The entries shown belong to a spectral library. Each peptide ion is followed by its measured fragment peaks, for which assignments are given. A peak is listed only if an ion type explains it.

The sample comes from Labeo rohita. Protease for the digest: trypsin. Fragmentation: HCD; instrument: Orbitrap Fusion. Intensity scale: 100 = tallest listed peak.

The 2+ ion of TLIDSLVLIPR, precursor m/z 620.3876
  Masse 175.118 Int. 20 [y1]
  Masse 187.142 Int. 100 [a2]
  Masse 201.122 Int. 17 [int(SL)]
  Masse 215.137 Int. 53 [b2]
  Masse 498.338 Int. 30 [y4]
  Masse 597.398 Int. 31 [y5]
  Masse 710.488 Int. 19 [y6]
  Masse 797.514 Int. 34 [y7]
  Masse 912.540 Int. 47 [y8]
  Masse 1025.620 Int. 62 [y9]
Match probability: 0.99